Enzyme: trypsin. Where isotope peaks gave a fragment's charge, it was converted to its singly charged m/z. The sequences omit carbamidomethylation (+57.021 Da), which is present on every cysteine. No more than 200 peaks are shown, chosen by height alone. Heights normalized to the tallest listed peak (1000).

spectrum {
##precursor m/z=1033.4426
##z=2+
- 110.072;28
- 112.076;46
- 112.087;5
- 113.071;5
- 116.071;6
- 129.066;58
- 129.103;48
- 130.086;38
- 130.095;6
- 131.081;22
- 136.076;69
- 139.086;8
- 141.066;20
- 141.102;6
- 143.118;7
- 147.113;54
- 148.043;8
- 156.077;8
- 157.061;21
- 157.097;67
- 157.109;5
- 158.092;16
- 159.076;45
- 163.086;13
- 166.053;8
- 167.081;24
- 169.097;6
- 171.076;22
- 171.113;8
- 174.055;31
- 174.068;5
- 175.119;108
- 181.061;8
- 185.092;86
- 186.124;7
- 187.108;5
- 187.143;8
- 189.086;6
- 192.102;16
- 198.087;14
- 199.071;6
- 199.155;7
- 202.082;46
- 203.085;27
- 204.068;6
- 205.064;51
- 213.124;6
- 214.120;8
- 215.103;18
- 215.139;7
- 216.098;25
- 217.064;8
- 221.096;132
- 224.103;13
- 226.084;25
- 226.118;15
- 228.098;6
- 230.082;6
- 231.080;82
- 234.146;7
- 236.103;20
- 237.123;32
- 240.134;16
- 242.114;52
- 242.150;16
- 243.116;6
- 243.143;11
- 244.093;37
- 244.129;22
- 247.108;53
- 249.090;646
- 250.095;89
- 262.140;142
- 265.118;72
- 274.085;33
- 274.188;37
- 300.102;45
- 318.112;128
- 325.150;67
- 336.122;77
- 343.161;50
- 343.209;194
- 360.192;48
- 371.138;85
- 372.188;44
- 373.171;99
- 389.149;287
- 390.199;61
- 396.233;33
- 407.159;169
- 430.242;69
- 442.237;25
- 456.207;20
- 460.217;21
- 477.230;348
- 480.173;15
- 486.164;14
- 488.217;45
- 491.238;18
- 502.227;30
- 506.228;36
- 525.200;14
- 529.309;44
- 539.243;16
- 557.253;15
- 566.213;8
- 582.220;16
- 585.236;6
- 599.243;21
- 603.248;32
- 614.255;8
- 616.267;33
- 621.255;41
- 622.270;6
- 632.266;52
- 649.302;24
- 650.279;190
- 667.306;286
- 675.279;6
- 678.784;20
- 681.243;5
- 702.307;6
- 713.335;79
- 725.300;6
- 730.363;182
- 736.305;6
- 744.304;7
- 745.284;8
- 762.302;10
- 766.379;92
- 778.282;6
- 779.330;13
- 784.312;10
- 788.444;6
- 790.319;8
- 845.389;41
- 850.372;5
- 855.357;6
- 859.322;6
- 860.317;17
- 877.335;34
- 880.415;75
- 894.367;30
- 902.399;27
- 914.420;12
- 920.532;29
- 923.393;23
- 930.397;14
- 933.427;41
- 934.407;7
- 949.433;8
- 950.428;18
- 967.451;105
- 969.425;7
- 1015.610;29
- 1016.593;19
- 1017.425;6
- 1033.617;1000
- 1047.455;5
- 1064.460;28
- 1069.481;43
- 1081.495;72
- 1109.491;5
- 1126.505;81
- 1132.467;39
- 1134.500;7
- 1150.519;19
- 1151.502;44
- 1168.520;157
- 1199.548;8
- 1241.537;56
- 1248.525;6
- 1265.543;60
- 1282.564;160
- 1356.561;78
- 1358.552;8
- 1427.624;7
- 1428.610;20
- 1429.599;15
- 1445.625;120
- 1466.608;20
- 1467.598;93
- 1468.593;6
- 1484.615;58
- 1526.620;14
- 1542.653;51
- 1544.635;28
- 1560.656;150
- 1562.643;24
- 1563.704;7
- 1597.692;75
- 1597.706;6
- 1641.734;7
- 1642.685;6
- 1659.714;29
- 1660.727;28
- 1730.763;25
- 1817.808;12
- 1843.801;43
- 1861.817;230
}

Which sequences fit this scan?
M(ox)TSAVDYNSNSNVW(kyn)SQDK (0.90)

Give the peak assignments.
129.103 y(1)-H2O
130.086 y(1)-NH3
131.081 SA-CO internal
136.076 imm(Y)
141.066 SA-H2O internal
143.118 AV-CO internal
147.113 y(1)
159.076 SA internal
171.076 TS-H2O internal
171.113 AV internal
185.092 b(2)-CH4SO
186.124 NV-CO internal
187.108 VD-CO internal
189.086 TS internal
198.087 SQ-H2O internal
202.082 NS internal
214.120 NV internal
215.103 VD internal
216.098 SQ internal
221.096 a(2)
231.080 b(2)-H2O
244.093 QD internal
244.129 y(2)-H2O
249.090 b(2)
250.095 b(2)+i
262.140 y(2)
318.112 b(3)-H2O
336.122 b(3)
343.161 b(4)-CH4SO
372.188 y(3)-H2O
373.171 y(3)-NH3
389.149 b(4)-H2O
390.199 y(3)
407.159 b(4)
477.230 y(4)
480.173 DYNS internal
488.217 b(5)-H2O
506.228 b(5)
557.253 b(6)-CH4SO
603.248 b(6)-H2O
621.255 b(6)
650.279 y(5)-NH3
667.306 y(5)
766.379 y(6)
784.312 b(7)
880.415 y(7)
949.433 y(8)-H2O
950.428 y(8)-NH3
967.451 y(8)
1064.460 y(9)-NH3
1081.495 y(9)
1150.519 y(10)-H2O
1151.502 y(10)-NH3
1168.520 y(10)
1265.543 y(11)-NH3
1282.564 y(11)
1427.624 y(12)-H2O
1428.610 y(12)-NH3
1445.625 y(12)
1542.653 y(13)-H2O
1560.656 y(13)
1642.685 y(14)-NH3
1659.714 y(14)
1660.727 y(14)+i
1730.763 y(15)
1817.808 y(16)

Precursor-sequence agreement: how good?
By calculation the m/z is 1033.4420, which means an error of +0.6 ppm.

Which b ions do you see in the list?
b2, b3, b4, b5, b6 and b7.